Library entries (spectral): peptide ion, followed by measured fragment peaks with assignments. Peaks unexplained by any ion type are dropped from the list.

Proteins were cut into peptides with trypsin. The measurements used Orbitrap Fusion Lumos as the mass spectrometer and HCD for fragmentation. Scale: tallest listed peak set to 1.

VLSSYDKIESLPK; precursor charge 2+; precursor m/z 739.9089
244.166 = 1.00 y2,
185.165 = 0.72 a2,
129.103 = 0.62 y1-H2O,
136.076 = 0.37 immonium Y,
633.835 = 0.31 y11^2,
213.160 = 0.30 b2,
147.113 = 0.29 y1,
1266.660 = 0.20 y11,
226.156 = 0.18 y2-H2O,
690.376 = 0.16 y12^2,
130.087 = 0.12 y1-NH3,
929.532 = 0.10 y8,
444.283 = 0.09 y4,
731.394 = 0.08 precursor-NH3^2,
590.319 = 0.08 y10^2,
1092.595 = 0.07 y9
Match confidence: 0.99

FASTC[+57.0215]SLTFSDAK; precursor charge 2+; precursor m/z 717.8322
129.103 = 1.00 y1-H2O,
120.081 = 0.95 immonium F,
201.124 = 0.53 y2-NH3,
147.113 = 0.43 y1,
191.118 = 0.40 a2,
200.140 = 0.29 y2-H2O,
868.447 = 0.27 y8,
219.114 = 0.27 b2,
218.151 = 0.25 y2,
130.087 = 0.22 y1-NH3,
668.328 = 0.18 y6,
1028.476 = 0.17 y9,
133.043 = 0.14 immonium C(cam),
1216.555 = 0.12 y11,
567.279 = 0.12 y5
Match confidence: 0.99

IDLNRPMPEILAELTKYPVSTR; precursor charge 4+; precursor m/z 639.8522
815.108 = 1.00 y21^3,
776.765 = 0.66 y20^3,
136.076 = 0.54 immonium Y,
559.322 = 0.48 y5,
201.124 = 0.43 a2,
229.119 = 0.43 b2,
722.385 = 0.42 y6,
632.850 = 0.31 y11^2,
689.392 = 0.28 y12^2,
840.442 = 0.28 b7,
858.982 = 0.24 y15^2,
951.525 = 0.23 y8,
1066.537 = 0.22 b9,
850.479 = 0.20 y7,
739.070 = 0.18 y19^3,
745.934 = 0.17 y13^2,
175.120 = 0.14 y1
Match confidence: 0.99

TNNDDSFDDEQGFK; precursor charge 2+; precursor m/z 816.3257
216.098 = 1.00 b2,
838.361 = 0.65 y7,
1072.463 = 0.47 y9,
985.430 = 0.45 y8,
351.204 = 0.43 y3,
129.102 = 0.40 y1-H2O,
147.113 = 0.37 y1,
1187.490 = 0.31 y10,
723.334 = 0.28 y6,
608.307 = 0.26 y5,
120.081 = 0.25 immonium F,
199.072 = 0.20 b2-NH3,
479.264 = 0.20 y4,
1416.561 = 0.17 y12,
1303.521 = 0.16 y11+i,
130.086 = 0.16 y1-NH3,
1302.519 = 0.15 y11
Match confidence: 0.99